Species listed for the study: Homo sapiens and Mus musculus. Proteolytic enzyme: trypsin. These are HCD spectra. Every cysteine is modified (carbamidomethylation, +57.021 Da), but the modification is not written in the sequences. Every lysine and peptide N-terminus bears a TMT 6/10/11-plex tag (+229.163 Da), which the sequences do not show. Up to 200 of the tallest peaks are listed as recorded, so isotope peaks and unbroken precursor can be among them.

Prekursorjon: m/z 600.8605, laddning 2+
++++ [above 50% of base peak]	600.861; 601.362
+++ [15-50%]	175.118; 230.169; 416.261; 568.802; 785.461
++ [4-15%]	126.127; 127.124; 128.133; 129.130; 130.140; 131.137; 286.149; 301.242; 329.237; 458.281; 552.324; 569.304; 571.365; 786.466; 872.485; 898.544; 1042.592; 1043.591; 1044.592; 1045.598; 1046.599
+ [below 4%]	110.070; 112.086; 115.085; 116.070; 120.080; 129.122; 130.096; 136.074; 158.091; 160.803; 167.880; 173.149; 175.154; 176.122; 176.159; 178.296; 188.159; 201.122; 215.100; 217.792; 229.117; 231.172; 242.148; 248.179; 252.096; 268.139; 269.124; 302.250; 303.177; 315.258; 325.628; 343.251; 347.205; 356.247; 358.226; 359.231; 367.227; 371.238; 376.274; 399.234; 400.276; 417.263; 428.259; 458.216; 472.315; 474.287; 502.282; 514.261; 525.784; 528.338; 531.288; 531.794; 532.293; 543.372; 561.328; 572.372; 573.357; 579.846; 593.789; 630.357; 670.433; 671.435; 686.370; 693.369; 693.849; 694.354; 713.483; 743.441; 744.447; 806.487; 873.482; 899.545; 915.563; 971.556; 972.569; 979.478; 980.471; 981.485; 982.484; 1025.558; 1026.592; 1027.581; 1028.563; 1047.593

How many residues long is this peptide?
It has 8 residues.

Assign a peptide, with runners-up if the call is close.
VELVDIQR (very strong)

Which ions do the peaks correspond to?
[(600.86, "precursor^2"), (601.36, "precursor^2 M+1"), (785.46, "b5"), (416.26, "y3"), (175.12, "y1"), (230.17, "intact tag"), (127.12, "tag reporter"), (130.14, "tag reporter"), (131.14, "tag reporter"), (128.13, "tag reporter"), (126.13, "tag reporter"), (458.28, "b2"), (129.13, "tag reporter"), (571.37, "b3"), (786.47, "b5 M+1"), (301.24, "a1"), (872.49, "y7"), (329.24, "b1"), (286.15, "y2-NH3"), (898.54, "b6"), (670.43, "b4"), (743.44, "y6"), (417.26, "y3 M+1"), (158.09, "y1-NH3"), (630.36, "y5"), (899.55, "b6 M+1"), (873.48, "y7 M+1"), (231.17, "intact tag M+1"), (514.26, "y4-NH3"), (303.18, "y2"), (744.45, "y6 M+1"), (531.29, "y4"), (176.12, "y1 M+1"), (229.12, "int. DI"), (399.23, "y3-NH3"), (572.37, "b3 M+1"), (543.37, "a3"), (215.10, "int. VD"), (671.44, "b4 M+1"), (201.12, "int. DI-CO"), (242.15, "int. IQ"), (112.09, "imm. R-NH3")]

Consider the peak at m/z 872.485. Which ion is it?
The peak at m/z 872.485 is assigned to y7, which represents the last 7 residues (ELVDIQR), charge 1+.

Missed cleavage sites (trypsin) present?
No missed sites.

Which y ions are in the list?
y1, y2, y3, y4, y5, y6 and y7.

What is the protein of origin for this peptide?
SH2B adapter protein 2 (SH2B2, O14492, Homo sapiens), residues 189 to 196; the same sequence is also encoded elsewhere (other genes: 1).